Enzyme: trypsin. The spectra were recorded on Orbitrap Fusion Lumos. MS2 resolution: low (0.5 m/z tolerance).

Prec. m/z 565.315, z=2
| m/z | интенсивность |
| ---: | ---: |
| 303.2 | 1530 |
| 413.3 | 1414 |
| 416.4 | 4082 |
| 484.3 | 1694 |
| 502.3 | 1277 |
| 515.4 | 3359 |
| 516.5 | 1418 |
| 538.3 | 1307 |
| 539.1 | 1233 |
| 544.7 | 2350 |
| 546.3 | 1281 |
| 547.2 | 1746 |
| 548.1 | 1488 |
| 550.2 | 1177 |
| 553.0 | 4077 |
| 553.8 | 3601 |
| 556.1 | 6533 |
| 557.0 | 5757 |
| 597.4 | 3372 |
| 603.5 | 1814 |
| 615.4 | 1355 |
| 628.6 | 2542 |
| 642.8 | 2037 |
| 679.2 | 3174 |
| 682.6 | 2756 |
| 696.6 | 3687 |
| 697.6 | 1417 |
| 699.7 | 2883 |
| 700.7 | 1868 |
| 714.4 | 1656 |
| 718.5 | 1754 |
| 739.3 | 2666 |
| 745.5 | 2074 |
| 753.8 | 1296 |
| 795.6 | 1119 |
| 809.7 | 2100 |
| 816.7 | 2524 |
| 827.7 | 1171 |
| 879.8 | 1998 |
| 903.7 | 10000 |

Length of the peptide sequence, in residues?
Residues: 11.

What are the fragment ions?
* 303.2 = y3
* 413.3 = b4-18
* 416.4 = y4
* 484.3 = b5-18
* 502.3 = b5
* 515.4 = y5
* 516.5 = y5 isotope
* 556.1 = parent-18^2
* 597.4 = b6-18
* 615.4 = b6
* 628.6 = y6
* 682.6 = y7-17
* 696.6 = b7-18
* 697.6 = b7-18 isotope
* 699.7 = y7
* 714.4 = b7
* 809.7 = b8-18
* 827.7 = b8

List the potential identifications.
ESDVALVIGAR
Certainty: confident, 99%